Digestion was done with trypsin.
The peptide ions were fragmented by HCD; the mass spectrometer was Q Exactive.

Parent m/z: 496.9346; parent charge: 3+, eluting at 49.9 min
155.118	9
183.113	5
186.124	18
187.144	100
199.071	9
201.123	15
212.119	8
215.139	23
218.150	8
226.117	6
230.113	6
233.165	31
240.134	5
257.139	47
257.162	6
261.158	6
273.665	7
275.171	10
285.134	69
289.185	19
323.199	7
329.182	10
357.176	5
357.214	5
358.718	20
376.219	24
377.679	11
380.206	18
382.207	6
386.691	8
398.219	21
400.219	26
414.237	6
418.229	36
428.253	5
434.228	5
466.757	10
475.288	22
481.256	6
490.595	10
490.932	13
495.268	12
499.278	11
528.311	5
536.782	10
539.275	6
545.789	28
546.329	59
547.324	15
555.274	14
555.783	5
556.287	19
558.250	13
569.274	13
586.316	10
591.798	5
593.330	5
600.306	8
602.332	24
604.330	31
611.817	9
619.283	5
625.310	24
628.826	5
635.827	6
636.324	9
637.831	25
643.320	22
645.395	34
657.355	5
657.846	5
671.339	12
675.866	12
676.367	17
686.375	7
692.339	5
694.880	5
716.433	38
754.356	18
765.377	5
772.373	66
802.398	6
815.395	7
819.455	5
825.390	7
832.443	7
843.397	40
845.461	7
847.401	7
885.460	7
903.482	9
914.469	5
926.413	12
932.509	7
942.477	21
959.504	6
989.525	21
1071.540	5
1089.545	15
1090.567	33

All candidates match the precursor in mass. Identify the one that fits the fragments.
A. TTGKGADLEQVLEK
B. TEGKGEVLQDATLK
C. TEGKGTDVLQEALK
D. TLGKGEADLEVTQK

The answer is D. In terms of matched b and y ions, the counts are 0 for A, 1 for B, 0 for C and 15 for D.

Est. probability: 98%
Explained peaks: a2 (187.144); b2 (215.139); y2-H2O (257.162); y2 (275.171); b7++ (329.182); y3 (376.219); b8++ (386.691); b9-H2O++ (434.228); y4 (475.288); parent-H2O+++ (490.932); b6 (586.316); y5 (604.330); y12-H2O++ (628.826); y12++ (637.831); b7 (657.355); b8 (772.373); y7 (832.443); b9 (885.460); y8 (903.482); y10-H2O (1071.540); y10 (1089.545)
Probable co-eluting peptide: HFITGSEAVKEAAK [z=3] - y2 (218.150); b2 (285.134); y3 (289.185); b3 (398.219); y4 (418.229); b5 (556.287); b6 (643.320); y6 (645.395); y7 (716.433); b8 (843.397); y9 (932.509); y10 (989.525); y11 (1090.567)